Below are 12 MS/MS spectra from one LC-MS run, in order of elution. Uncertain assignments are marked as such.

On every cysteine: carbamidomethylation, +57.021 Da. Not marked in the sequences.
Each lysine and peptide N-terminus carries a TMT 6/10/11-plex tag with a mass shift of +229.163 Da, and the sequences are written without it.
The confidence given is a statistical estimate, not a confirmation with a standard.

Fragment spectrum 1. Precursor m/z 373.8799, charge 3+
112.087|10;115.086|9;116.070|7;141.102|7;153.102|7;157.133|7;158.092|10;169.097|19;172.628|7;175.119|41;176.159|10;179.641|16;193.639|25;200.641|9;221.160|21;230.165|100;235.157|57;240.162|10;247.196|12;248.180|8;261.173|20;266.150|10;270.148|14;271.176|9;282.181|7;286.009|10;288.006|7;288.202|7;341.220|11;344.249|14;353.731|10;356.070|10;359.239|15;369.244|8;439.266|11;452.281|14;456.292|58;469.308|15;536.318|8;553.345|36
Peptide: T(ph)RPAPLR 0.65; else T(ph)RPPALR 0.20; else RT(ph)PALPR 0.10
Annotation under the best match:
112.087,imm R-NH3
158.092,y1-NH3
175.119,y1
235.157,b2-H3PO4 2+
266.150,internal PAP
271.176,y2-NH3
282.181,internal APL
288.202,y2
341.220,prec-H3PO4 3+
439.266,y4-NH3
456.292,y4
469.308,b2-H3PO4
536.318,y5-NH3
553.345,y5

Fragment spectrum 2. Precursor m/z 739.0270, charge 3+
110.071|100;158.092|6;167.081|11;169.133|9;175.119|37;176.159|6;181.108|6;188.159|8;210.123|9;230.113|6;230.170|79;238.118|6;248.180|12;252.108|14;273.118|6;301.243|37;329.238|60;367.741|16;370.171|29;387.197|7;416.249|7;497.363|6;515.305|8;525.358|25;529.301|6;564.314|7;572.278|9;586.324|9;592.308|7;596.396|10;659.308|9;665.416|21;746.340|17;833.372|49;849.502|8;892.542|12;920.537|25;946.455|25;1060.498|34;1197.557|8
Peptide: VPVAS(ph)PSAHNISSSGGAPDR 0.95; else VPVASPS(ph)AHNISSSGGAPDR 0.05
These differ only in where the modification sits.
Modifications: phosphorylation on S5 | Molecular formula: C87[13C]4H149N27[15N]O34P | Calculated mass: 2214.0633 Da
Annotation under the best match:
110.071,imm H
158.092,y1-NH3
175.119,y1
230.170,tag ion
252.108,internal HN
273.118,y2-NH3
301.243,a1
329.238,b1
370.171,y3-NH3
387.197,y3
497.363,a3
525.358,b3
529.301,b9-H3PO4 2+
572.278,y6
586.324,b10-H3PO4 2+
596.396,b4
659.308,y7
665.416,b5-H3PO4
746.340,y8
833.372,y9
849.502,b7-H3PO4
920.537,b8-H3PO4
946.455,y10
1060.498,y11
1197.557,y12

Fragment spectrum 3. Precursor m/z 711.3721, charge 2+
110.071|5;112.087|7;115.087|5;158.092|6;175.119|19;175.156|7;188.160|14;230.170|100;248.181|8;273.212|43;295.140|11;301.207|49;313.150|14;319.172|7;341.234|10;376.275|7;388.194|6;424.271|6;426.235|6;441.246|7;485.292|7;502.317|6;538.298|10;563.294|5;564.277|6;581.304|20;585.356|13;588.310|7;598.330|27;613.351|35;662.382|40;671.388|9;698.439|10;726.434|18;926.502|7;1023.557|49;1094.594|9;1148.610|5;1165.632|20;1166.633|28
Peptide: APSQLPLS(ph)GSR 0.90; else APSQLPLSGS(ph)R 0.05
These differ only in where the modification sits.
Modifications: phosphorylation on S8 | Molecular formula: C55[13C]4H102N16[15N]O21P | Calculated mass: 1420.7278 Da
Annotation under the best match:
112.087,imm R-NH3
158.092,y1-NH3
175.119,y1
230.170,tag ion
273.212,a1
295.140,internal PSQ-H2O
301.207,b1
313.150,internal PSQ
319.172,y3
388.194,y4-H3PO4
426.235,internal PSQL
485.292,b3
585.356,a4
598.330,y6-H3PO4
613.351,b4
662.382,prec-H3PO4 2+
698.439,a5
726.434,b5
926.502,y9-H3PO4
1023.557,y10-H3PO4

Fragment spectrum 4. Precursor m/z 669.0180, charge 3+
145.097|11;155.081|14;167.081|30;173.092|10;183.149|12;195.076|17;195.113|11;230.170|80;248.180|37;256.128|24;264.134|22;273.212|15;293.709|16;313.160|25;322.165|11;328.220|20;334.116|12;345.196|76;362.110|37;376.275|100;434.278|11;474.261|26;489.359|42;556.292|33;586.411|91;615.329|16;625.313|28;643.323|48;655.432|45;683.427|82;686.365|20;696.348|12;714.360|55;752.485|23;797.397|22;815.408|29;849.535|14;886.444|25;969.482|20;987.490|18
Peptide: DPNSATATAPPS(ph)PLK 0.99
Modifications: phosphorylation on S12 | Molecular formula: C79[13C]8H144N19[15N]2O30P | Calculated mass: 2004.0335 Da
Annotation:
145.097,internal AT-CO
155.081,internal AT-H2O
173.092,internal AT
195.113,internal PP
230.170,tag ion
293.709,y3 2+
328.220,y4-H3PO4 2+
345.196,b1
362.110,internal PPS(ph)
376.275,y1
474.261,y6 2+
489.359,y2
556.292,b3
586.411,y3
615.329,a4
625.313,b4-H2O
643.323,b4
655.432,y4-H3PO4
686.365,a5
696.348,b5-H2O
714.360,b5
752.485,y5-H3PO4
797.397,b6-H2O
815.408,b6
849.535,y6-H3PO4
886.444,b7
969.482,b8-H2O
987.490,b8

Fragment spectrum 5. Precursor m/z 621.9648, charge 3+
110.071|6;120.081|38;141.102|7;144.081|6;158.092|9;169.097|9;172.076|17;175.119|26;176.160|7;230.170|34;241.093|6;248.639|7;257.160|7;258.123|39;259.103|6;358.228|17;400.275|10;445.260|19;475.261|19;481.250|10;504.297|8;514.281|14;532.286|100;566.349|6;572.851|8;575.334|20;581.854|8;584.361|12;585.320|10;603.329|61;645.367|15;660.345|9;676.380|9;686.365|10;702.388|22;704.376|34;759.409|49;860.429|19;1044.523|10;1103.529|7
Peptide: QSSATS(ph)SFGGLGGGSVR 0.55; else QSSATSS(ph)FGGLGGGSVR 0.40
These differ only in where the modification sits.
Annotation under the best match:
120.081,imm F
158.092,y1-NH3
175.119,y1
230.170,tag ion
257.160,y2-NH3
259.103,internal GGGS
358.228,b1
445.260,b2
475.261,y5
504.297,a3
514.281,b3-H2O
575.334,a4
585.320,b4-H2O
603.329,b4
645.367,y7
676.380,a5
686.365,b5-H2O
702.388,y8
704.376,b5
759.409,y9
860.429,b7-H3PO4

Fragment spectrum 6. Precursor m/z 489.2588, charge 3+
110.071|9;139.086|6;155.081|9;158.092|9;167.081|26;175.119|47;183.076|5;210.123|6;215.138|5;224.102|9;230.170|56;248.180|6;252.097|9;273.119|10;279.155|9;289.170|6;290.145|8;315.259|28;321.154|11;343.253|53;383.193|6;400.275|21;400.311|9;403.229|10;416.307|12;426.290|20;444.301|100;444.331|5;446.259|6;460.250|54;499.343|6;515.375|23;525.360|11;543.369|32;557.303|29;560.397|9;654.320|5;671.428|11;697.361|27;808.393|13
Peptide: ITVQAS(ph)PGLDR 0.99
Modifications: phosphorylation on S6 | Molecular formula: C57[13C]4H106N16[15N]O22P | Calculated mass: 1464.7540 Da
Annotation:
155.081,internal PG
158.092,y1-NH3
175.119,y1
230.170,tag ion
273.119,y2-NH3
279.155,y5 2+
290.145,y2
315.259,a1
343.253,b1
383.193,internal PGLD
403.229,y3
416.307,a2
426.290,b2-H2O
444.301,b2
460.250,y4
515.375,a3
525.360,b3-H2O
543.369,b3
557.303,y5
671.428,b4
697.361,y7-H3PO4

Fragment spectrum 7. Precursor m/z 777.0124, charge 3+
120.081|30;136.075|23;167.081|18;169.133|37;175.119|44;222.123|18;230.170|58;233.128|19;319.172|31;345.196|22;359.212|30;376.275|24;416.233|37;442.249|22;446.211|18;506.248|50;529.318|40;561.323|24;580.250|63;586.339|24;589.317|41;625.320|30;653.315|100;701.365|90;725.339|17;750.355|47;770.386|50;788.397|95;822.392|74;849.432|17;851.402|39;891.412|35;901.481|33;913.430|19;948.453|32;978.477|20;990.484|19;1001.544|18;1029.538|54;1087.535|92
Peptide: EM(ox)FPYEAST(ph)PTGISASCR 0.50; else EM(ox)FPYEAS(ph)TPTGISASCR 0.35
These differ only in where the modification sits.
Annotation under the best match:
120.081,imm F
136.075,imm Y
175.119,y1
230.170,tag ion
359.212,b1
442.249,b2-CH4SO
506.248,b2
580.250,y5
589.317,b3-CH4SO
625.320,a3
653.315,b3
849.432,b5-CH4SO
851.402,y8
913.430,b5
948.453,y9
978.477,b6-CH4SO

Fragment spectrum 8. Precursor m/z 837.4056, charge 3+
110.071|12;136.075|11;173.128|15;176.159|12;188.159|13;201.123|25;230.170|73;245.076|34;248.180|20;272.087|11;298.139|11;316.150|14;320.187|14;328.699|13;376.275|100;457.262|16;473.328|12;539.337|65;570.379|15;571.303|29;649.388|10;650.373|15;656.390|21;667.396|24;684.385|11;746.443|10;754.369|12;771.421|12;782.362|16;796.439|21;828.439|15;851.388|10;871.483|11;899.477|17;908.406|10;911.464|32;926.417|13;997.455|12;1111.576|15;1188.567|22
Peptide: TGS(ph)NISGASSDISLDEQYK 0.90; else T(ph)GSNISGASSDISLDEQYK 0.10
These differ only in where the modification sits.
Modifications: phosphorylation on S3 | Molecular formula: C97[13C]8H171N24[15N]2O42P | Calculated mass: 2509.1991 Da
Annotation under the best match:
136.075,imm Y
173.128,internal IS-CO
201.123,internal IS
230.170,tag ion
245.076,internal DE
298.139,internal SDI-H2O
316.150,internal SDI
376.275,y1
457.262,b3-H3PO4
539.337,y2
571.303,b4-H3PO4
649.388,y3-H2O
650.373,y3-NH3
667.396,y3
684.385,b5-H3PO4
754.369,a5
771.421,b6-H3PO4
782.362,b5
796.439,y4
828.439,b7-H3PO4
851.388,b6-H2O
899.477,b8-H3PO4
908.406,b7-H2O
911.464,y5
926.417,b7
997.455,b8
1111.576,y7
1188.567,b11-H3PO4

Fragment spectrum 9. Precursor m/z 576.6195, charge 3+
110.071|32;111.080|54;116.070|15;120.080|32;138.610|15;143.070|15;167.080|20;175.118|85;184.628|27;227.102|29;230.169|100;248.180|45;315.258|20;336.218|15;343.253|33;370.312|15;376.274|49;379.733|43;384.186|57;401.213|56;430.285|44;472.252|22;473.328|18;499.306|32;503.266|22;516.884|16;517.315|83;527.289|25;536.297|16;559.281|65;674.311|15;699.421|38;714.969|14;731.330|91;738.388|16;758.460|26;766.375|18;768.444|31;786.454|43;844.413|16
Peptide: LSSLS(ph)SLGDSAPER 0.85; else LSSLSS(ph)LGDSAPER 0.10
These differ only in where the modification sits.
Modifications: phosphorylation on S5 | Molecular formula: C66[13C]4H120N18[15N]O29P | Calculated mass: 1726.8342 Da
Annotation under the best match:
175.118,y1
227.102,internal PE
230.169,tag ion
315.258,a1
343.253,b1
384.186,y3-NH3
401.213,y3
430.285,b2
472.252,y4
499.306,b3-H2O
517.315,b3
559.281,y5
674.311,y6
699.421,b5-H3PO4
731.330,y7
786.454,b6-H3PO4
844.413,y8

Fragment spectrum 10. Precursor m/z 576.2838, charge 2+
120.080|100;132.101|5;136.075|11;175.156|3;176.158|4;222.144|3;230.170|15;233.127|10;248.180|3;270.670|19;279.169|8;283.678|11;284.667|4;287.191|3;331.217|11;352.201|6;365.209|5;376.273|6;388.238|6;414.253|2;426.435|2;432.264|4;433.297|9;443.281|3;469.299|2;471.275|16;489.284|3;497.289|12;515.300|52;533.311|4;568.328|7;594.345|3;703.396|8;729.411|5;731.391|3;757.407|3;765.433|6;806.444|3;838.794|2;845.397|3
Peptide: TTTPY(ph)FL 0.80; else TTT(ph)PYFL 0.15
These differ only in where the modification sits.
Annotation under the best match:
120.080,imm F
132.101,y1
136.075,imm Y
230.170,tag ion
279.169,y2
331.217,b1
414.253,b2-H2O
432.264,b2
515.300,b3-H2O
533.311,b3

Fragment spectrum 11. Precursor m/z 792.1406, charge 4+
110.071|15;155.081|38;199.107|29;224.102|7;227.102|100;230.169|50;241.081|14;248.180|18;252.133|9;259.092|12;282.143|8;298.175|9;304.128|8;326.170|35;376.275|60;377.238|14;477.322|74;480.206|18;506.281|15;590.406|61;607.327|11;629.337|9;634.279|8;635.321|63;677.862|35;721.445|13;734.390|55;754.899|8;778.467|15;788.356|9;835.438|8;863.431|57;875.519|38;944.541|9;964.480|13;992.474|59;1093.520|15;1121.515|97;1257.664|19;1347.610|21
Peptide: FEEVEEEPEVIPGPPSES(ph)PGMLTK 0.90; else FEEVEEEPEVIPGPPS(ph)ESPGMLTK 0.05
These differ only in where the modification sits.
Modifications: phosphorylation on S18 | Molecular formula: C132[13C]8H220N27[15N]2O49PS | Calculated mass: 3164.5282 Da
Annotation under the best match:
155.081,internal PG
199.107,internal EP-CO
227.102,internal EP
230.169,tag ion
241.081,internal EE-H2O
252.133,internal PGP
259.092,internal EE
282.143,internal PPS
326.170,internal PEV
376.275,y1
377.238,b1
477.322,y2
506.281,b2
590.406,y3
607.327,a3
629.337,y10-H3PO4 2+
635.321,b3
677.862,y11-H3PO4 2+
721.445,y4
734.390,b4
754.899,y13-H3PO4 2+
778.467,y5
835.438,a5
863.431,b5
875.519,y6
944.541,y7-H3PO4
964.480,a6
992.474,b6
1093.520,a7
1121.515,b7
1257.664,y10-H3PO4
1347.610,b9

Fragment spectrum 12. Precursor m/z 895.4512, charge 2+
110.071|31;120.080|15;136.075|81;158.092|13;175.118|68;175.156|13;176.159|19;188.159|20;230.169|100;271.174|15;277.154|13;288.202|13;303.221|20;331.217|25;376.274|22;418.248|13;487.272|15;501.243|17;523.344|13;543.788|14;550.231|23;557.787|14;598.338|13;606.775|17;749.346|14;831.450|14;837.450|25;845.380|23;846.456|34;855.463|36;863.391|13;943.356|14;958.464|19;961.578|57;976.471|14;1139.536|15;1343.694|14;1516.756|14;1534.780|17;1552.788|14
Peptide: TSS(ph)EDNLYLAVLR 0.90; else TSSEDNLY(ph)LAVLR 0.10
These differ only in where the modification sits.
Modifications: phosphorylation on S3 | Molecular formula: C72[13C]4H126N18[15N]O28P | Calculated mass: 1788.8862 Da
Annotation under the best match:
136.075,imm Y
158.092,y1-NH3
175.118,y1
230.169,tag ion
271.174,y2-NH3
277.154,internal LY
288.202,y2
303.221,a1
331.217,b1
418.248,b2
487.272,b3-H3PO4
845.380,b6-H3PO4
846.456,prec-H3PO4 2+
943.356,b6
958.464,b7-H3PO4
961.578,y8

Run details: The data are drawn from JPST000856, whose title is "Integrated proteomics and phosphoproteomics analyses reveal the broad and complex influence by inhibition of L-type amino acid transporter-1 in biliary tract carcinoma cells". Sample origin: Homo sapiens. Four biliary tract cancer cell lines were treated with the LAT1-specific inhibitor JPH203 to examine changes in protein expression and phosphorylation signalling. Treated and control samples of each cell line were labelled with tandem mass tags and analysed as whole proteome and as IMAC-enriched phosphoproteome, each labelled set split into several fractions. Digestion was done with trypsin. Instrument used: Q Exactive.